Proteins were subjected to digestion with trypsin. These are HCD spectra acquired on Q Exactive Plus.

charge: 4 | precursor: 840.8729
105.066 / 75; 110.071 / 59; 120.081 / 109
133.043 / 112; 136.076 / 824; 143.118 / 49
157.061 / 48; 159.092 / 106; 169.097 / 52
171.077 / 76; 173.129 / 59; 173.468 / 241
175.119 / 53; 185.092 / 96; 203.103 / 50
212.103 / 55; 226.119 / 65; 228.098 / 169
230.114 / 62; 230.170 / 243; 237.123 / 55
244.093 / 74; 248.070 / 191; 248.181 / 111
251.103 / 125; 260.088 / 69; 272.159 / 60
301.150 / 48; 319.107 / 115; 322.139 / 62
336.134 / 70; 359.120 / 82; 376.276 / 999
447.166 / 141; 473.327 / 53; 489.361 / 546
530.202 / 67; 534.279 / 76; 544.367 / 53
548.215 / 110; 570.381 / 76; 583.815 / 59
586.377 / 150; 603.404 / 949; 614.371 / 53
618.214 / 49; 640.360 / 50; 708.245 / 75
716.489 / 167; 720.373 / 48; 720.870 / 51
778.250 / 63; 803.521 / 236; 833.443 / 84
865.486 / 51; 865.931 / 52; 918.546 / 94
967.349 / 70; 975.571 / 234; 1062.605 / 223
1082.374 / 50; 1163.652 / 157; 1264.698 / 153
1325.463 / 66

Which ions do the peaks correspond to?
376.276  y1
489.361  y2
603.404  y3
716.489  y4
803.521  y5
918.546  y6
975.571  y7
1062.605  y8
1163.652  y9
1264.698  y10
248.070  b2
319.107  b3
447.166  b4
548.215  b5
708.245  b6
967.349  b8
1082.374  b9
1325.463  b12
586.377  y3-NH3
530.202  b5-H2O
185.092  int TT-H2O
203.103  int TT
212.103  int QT-H2O
230.114  int QT
244.093  int DGA
251.103  int YS
260.088  int SGD
272.159  int GIT
301.150  int AQT
322.139  int TYG
359.120  int DGAD
133.043  Imm-C(cam)
136.076  Imm-Y
230.170  cleaved tag

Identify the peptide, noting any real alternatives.
SC[Carbamidomethyl]AQTC[Carbamidomethyl]C[Carbamidomethyl]VDGADYSSTYGITTSGDSLNLK[TMT6plex], confident, 99%

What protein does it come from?
Glucanase (CTHT_0031000, G0S477, Chaetomium thermophilum), residues 84 to 112.